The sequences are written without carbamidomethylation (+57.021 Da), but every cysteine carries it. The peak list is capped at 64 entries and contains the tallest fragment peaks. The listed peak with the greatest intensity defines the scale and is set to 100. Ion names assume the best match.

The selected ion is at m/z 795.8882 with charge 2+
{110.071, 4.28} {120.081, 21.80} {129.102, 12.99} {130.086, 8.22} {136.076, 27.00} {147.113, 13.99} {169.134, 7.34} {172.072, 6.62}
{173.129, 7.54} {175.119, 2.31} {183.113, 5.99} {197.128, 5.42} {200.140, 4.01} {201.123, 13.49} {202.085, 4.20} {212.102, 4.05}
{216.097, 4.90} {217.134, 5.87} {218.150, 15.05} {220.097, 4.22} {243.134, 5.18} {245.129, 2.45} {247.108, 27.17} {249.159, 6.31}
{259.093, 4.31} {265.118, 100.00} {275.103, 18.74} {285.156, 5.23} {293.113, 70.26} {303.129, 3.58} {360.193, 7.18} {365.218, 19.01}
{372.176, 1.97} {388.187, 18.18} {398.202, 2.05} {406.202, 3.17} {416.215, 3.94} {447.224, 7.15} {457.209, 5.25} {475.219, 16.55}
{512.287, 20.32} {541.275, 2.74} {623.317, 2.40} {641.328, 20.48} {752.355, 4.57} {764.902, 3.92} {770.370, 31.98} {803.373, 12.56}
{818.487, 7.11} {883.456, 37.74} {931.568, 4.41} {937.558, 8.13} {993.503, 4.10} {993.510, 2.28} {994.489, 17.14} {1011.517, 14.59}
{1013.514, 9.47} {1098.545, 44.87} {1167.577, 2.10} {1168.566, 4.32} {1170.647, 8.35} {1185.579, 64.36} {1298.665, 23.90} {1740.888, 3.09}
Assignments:
147.113: y1
218.150: y2
365.218: y3
512.287: y4
641.328: y5
770.370: y6
883.456: y7
1011.517: y8
1098.545: y9
1185.579: y10
1298.665: y11
293.113: b2
129.102: y1-H2O
130.086: y1-NH3
200.140: y2-H2O
201.123: y2-NH3
623.317: y5-H2O
752.355: y6-H2O
993.503: y8-H2O
994.489: y8-NH3
1167.577: y10-H2O
275.103: b2-H2O
388.187: b3-H2O
475.219: b4-H2O
265.118: a2
216.097: int SQ
243.134: int LE
259.093: int EE
303.129: int SSQ
372.176: int LEE
416.215: int LSSQ
120.081: imm. F
136.076: imm. Y
Leading candidate: EYLSSQLEEFFAK
Probability: 99%
Molecular formula: C74H107N15O24 | Theoretical neutral mass: 1589.7613 Da | Precursor error: +0.3 ppm | Backbone bonds with an ion: 11 of 12 | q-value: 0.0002 | Protein: Nck-associated protein 1 homolog (napA, A7RU46) | Protein's organism: Nematostella vectensis | Precursor neutral mass: 1589.762 Da | Residues the ladder does not order: E1-Y2

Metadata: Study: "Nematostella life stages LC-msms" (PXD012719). Sample species: Nematostella vectensis. Digestion of the proteins employed trypsin. Instrument used: Q Exactive. Fragment m/z values are singly charged equivalents where a charge could be assigned, and as recorded otherwise.